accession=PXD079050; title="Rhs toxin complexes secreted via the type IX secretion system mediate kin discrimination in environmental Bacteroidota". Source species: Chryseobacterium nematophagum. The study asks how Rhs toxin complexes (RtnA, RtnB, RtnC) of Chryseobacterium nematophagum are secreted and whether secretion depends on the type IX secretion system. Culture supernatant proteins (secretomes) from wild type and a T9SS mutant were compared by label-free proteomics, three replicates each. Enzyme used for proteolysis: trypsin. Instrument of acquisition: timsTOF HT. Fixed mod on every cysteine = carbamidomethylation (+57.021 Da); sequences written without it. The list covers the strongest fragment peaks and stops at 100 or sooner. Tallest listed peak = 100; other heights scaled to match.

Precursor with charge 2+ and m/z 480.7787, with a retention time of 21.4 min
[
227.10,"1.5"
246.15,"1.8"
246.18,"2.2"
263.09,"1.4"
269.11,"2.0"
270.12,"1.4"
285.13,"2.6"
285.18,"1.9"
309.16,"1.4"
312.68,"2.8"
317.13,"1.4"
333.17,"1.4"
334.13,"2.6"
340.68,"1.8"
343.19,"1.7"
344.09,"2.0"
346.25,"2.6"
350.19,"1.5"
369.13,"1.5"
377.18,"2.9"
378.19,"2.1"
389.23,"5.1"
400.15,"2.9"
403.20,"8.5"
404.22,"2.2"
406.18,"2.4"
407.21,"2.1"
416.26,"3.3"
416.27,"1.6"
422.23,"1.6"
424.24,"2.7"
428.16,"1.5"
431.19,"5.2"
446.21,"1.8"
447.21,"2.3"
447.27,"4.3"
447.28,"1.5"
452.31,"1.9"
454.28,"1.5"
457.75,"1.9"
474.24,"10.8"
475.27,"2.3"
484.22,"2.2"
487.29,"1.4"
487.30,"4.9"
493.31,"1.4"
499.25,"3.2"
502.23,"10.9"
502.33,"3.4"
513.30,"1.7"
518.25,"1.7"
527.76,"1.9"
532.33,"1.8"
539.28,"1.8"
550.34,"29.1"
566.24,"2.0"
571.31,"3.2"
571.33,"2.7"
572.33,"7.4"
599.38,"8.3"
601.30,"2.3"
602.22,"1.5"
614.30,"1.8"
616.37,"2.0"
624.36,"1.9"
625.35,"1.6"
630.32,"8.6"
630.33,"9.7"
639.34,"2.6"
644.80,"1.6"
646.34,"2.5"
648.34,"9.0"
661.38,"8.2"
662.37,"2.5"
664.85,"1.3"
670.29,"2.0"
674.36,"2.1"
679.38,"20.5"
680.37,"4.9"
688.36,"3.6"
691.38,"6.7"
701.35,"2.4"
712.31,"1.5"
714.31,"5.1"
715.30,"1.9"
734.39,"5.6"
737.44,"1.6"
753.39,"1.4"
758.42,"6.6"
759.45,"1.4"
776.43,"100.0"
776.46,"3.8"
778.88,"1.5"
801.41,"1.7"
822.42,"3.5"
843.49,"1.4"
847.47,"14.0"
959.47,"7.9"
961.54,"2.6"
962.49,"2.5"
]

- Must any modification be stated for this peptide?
  Nope.

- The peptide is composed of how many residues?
  Its length is 9 residues.

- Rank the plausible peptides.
  LAPEGFAKK, 99%

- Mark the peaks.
  346.25: y3, 424.24: y8++, 493.31: y4, 502.23: PEGFA internal, 550.34: y5, 630.33: PEGFAK internal, 661.38: y6-H2O, 679.38: y6, 758.42: y7-H2O, 776.43: y7, 847.47: y8
Probably co-isolated: HMMISNVK, 2+, precursor 480.24. Ions: 246.18: y2, 269.11: b2, 400.15: b3, 691.38: y6, 714.31: b6, 822.42: y7